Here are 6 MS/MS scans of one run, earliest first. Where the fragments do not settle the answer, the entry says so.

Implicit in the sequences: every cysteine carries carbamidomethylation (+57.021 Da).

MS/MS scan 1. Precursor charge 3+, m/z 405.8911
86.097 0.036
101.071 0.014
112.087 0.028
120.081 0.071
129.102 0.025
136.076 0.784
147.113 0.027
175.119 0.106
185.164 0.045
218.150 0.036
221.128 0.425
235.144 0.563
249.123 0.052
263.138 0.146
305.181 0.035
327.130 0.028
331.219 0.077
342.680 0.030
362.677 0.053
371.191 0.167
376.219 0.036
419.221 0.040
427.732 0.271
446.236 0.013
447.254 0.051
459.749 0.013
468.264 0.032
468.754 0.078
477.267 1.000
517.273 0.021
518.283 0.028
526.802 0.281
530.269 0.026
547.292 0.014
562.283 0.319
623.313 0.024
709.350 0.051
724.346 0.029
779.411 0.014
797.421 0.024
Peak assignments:
175.119  y1
331.219  y2
547.292  y4
342.680  y5²⁺
371.191  y6²⁺
427.732  y7²⁺
477.267  y8²⁺
526.802  y9²⁺
263.138  b2
530.269  y4-NH3
724.346  y6-NH3
362.677  y6-NH3²⁺
419.221  y7-NH3²⁺
468.264  y8-H2O²⁺
468.754  y8-NH3²⁺
518.283  y9-NH3²⁺
235.144  a2
86.097  Imm-L/I
112.087  Imm-R-NH3
136.076  Imm-Y
Suggested sequence: YVVLGHSERR
Estimated confidence: 0.50
Not ruled out: YVVIGHSERR (prob. 0.50)
The sequence fits with Ile and with Leu.

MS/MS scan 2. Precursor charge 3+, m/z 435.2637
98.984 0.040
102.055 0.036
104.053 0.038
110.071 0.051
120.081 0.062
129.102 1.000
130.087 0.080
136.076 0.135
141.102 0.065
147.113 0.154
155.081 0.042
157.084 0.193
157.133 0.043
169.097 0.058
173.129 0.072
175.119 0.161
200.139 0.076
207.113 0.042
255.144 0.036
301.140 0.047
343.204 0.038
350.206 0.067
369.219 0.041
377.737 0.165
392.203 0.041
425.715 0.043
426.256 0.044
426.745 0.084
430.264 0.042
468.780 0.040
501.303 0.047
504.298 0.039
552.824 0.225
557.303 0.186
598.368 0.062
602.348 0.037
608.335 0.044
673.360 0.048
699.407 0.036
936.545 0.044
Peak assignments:
147.113  y1
608.335  y5
936.545  y8
468.780  y8²⁺
504.298  y9²⁺
552.824  y10²⁺
200.139  b2
129.102  y1-H2O
130.087  y1-NH3
136.076  Imm-Y
Suggested sequence: AKPASLKGQYIK
Estimated confidence: 0.90

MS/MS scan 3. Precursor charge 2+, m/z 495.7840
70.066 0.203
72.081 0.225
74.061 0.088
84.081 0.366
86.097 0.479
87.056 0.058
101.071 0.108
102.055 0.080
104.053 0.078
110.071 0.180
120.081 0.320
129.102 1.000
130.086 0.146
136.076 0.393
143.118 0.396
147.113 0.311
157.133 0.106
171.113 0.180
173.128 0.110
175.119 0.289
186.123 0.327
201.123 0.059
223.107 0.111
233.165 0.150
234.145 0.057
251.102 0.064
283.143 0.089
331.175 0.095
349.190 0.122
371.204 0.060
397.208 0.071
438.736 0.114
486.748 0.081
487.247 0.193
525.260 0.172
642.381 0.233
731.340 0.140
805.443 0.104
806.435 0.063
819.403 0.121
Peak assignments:
147.113  y1
642.381  y6
805.443  y7
186.123  b2
349.190  b3
129.102  y1-H2O
130.086  y1-NH3
331.175  b3-H2O
70.066  Imm-P
84.081  Imm-K-NH3
86.097  Imm-L/I
136.076  Imm-Y
Suggested sequence: KGYGIPDLK
Estimated confidence: 0.90

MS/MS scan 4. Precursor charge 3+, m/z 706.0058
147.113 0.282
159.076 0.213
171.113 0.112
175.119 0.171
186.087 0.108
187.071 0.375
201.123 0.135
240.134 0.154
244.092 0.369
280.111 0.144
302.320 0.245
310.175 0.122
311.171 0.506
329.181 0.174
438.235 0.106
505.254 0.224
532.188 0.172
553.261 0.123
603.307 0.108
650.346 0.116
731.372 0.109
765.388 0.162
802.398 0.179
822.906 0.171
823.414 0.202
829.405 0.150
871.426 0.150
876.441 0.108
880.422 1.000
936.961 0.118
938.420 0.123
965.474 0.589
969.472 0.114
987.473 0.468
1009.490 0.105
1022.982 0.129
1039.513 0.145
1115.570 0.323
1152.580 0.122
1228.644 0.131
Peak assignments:
147.113  y1
310.175  y2
438.235  y3
553.261  y4
829.405  y6
987.473  y8
1115.570  y9
1228.644  y10
650.346  y11²⁺
765.388  y13²⁺
822.906  y14²⁺
880.422  y15²⁺
936.961  y16²⁺
965.474  y17²⁺
1022.982  y18²⁺
187.071  b2
244.092  b3
969.472  y8-H2O
871.426  y15-H2O²⁺
159.076  a2
171.113  GI internal
823.414  y14²⁺ iso1
Suggested sequence: ADGIDDTEAIKGTYLDQYK
Estimated confidence: 0.99

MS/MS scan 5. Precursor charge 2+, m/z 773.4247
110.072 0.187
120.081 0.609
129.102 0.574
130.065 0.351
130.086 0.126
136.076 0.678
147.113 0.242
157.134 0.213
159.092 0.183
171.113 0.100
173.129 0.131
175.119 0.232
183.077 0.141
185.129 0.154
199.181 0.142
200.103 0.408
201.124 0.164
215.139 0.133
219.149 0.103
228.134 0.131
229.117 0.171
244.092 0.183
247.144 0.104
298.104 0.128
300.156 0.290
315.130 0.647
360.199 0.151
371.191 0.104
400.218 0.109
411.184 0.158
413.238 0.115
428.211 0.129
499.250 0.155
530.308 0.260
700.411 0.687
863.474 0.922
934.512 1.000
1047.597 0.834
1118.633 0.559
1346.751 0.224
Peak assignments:
175.119  y1
360.199  y4
530.308  y6
700.411  y8
863.474  y9
934.512  y10
1047.597  y11
1118.633  y12
1346.751  y14
200.103  b2
315.130  b3
428.211  b4
499.250  b5
183.077  b2-NH3
298.104  b3-NH3
411.184  b4-NH3
400.218  a4
157.134  LA-CO internal
171.113  GL internal
185.129  LA internal
201.124  DL-CO internal
228.134  GLG internal
229.117  DL internal
244.092  QD internal
300.156  DLA internal
413.238  DLAL internal
136.076  Imm-Y
Suggested sequence: AQDLALAYGLGIGGAR
Estimated confidence: 0.99

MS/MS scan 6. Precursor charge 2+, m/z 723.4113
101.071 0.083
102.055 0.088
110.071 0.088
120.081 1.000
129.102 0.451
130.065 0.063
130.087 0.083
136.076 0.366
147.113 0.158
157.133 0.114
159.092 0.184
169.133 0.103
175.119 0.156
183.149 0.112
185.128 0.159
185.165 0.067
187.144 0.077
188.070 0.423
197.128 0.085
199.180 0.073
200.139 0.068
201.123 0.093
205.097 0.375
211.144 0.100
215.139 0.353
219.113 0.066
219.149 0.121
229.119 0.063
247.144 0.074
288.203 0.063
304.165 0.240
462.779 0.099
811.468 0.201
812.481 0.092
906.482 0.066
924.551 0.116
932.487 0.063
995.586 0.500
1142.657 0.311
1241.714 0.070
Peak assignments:
205.097  y1
304.165  y2
811.468  b8
924.551  b9
462.779  b9²⁺
995.586  b10
1142.657  b11
1241.714  b12
157.133  LA-CO internal
185.128  LA internal
201.123  EV-CO internal
219.113  AF internal
219.149  FV-CO internal
229.119  EV internal
247.144  FV internal
101.071  Imm-Q
102.055  Imm-E
120.081  Imm-F
159.092  Imm-W
Suggested sequence: KLQVGGEVLAFVW
Estimated confidence: 0.90

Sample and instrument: For digestion, trypsin was used.